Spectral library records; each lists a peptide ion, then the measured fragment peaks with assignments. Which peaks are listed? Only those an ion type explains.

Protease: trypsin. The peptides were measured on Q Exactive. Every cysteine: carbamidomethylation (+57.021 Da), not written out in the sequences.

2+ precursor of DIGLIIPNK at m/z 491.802
129.103; 141 (y1-H2O)
130.087; 25 (y1-NH3)
143.118; 54 (internal IG-CO)
147.113; 60 (y1)
171.113; 57 (internal IG)
199.182; 25 (internal LI-CO)
201.124; 1000 (a2)
212.103; 156 (internal PN)
227.176; 28 (internal LI)
229.118; 182 (b2)
244.130; 32 (y2-NH3)
261.156; 112 (y2)
284.198; 156 (internal IGL)
286.141; 133 (b3)
340.198; 36 (y3-H2O)
341.183; 39 (y3-NH3)
358.210; 648 (y3)
399.224; 24 (b4)
471.292; 93 (y4)
584.374; 11 (y5)
754.479; 30 (y7)
Chance of being right: 99%

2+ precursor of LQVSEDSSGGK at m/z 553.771
129.102; 293 (y1-H2O)
204.134; 124 (y2)
225.124; 178 (b2-NH3)
242.149; 590 (b2)
261.156; 297 (y3)
332.107; 133 (internal SED)
348.188; 213 (y4)
766.316; 1000 (y8)
865.389; 406 (y9)
Chance of being right: 99%

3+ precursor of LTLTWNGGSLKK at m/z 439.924
129.102; 774 (y1-H2O)
130.087; 145 (y1-NH3)
147.113; 173 (y1)
159.092; 562 (imm W)
172.071; 23 (internal NG)
173.129; 36 (internal SL-CO)
183.113; 23 (internal SL-H2O)
187.144; 1000 (a2)
197.129; 150 (b2-H2O)
201.123; 206 (internal SL)
202.082; 28 (internal GGS)
215.139; 332 (b2)
242.186; 77 (internal LK)
257.197; 54 (y2-H2O)
260.140; 222 (internal TW-CO)
270.123; 20 (internal TW-H2O)
275.208; 179 (y2)
288.134; 113 (internal TW)
298.176; 29 (internal TLT-H2O)
310.212; 47 (b3-H2O)
316.125; 51 (internal NGGS)
316.186; 19 (internal TLT)
388.292; 56 (y3)
532.350; 34 (y5)
589.367; 289 (y6)
686.385; 139 (y7-NH3)
703.410; 416 (y7)
872.470; 54 (y8-NH3)
889.495; 207 (y8)
973.508; 31 (y9-NH3)
990.542; 219 (y9)
Chance of being right: 99%

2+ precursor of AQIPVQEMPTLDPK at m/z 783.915
101.071; 53 (imm Q)
129.102; 118 (y1-H2O)
130.086; 37 (y1-NH3)
147.113; 91 (y1)
169.134; 258 (internal PV-CO)
171.113; 15 (internal PT-CO)
183.076; 306 (b2-NH3)
197.129; 132 (internal PV)
199.108; 30 (internal PT)
200.103; 1000 (b2)
201.123; 241 (internal LD-CO)
211.144; 21 (internal IP)
214.155; 80 (internal QI-CO)
226.156; 68 (y2-H2O)
228.134; 46 (internal VQ)
229.118; 260 (internal LD)
242.151; 49 (internal QI)
244.165; 502 (y2)
258.108; 67 (internal QE)
313.187; 98 (b3)
325.188; 156 (internal PVQ)
357.177; 14 (internal VQE)
359.192; 27 (y3)
371.139; 17 (internal QEM-H2O)
389.150; 55 (internal QEM)
427.219; 368 (internal PTLD)
438.271; 14 (internal QIPV)
454.230; 315 (internal PVQE)
585.271; 193 (internal PVQEM)
670.378; 248 (y6)
801.421; 74 (y7)
930.448; 41 (y8)
1041.483; 43 (y9-NH3)
1058.512; 47 (y9)
1157.588; 38 (y10)
1254.628; 116 (y11)
Chance of being right: 99%

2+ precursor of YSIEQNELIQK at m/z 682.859
101.070; 88 (imm Q)
102.055; 44 (imm E)
129.103; 170 (y1-H2O)
130.087; 93 (y1-NH3)
136.076; 1000 (imm Y)
147.113; 160 (y1)
173.129; 217 (internal SI-CO)
201.124; 90 (internal SI)
215.140; 92 (internal IE-CO)
223.108; 376 (a2)
226.082; 51 (internal NE-H2O)
233.092; 101 (b2-H2O)
240.098; 59 (internal EQ-H2O)
242.151; 55 (internal IQ)
243.108; 37 (internal QN)
243.134; 82 (internal IE)
244.093; 129 (internal NE)
251.103; 254 (b2)
257.161; 163 (y2-H2O)
258.109; 62 (internal EQ)
258.145; 260 (y2-NH3)
275.172; 161 (y2)
346.177; 114 (b3-H2O)
354.142; 80 (internal EQN-H2O)
357.178; 190 (internal NEL)
371.193; 38 (internal IEQ)
372.155; 109 (internal EQN)
388.257; 141 (y3)
470.261; 20 (internal NELI)
485.236; 60 (internal IEQN)
501.194; 48 (internal EQNE)
501.339; 99 (y4)
630.381; 23 (y5)
727.389; 21 (y6-NH3)
744.430; 108 (y6)
855.458; 104 (y7-NH3)
872.480; 85 (y7)
1001.529; 96 (y8)
1114.603; 20 (y9)
1201.632; 36 (y10)
Chance of being right: 99%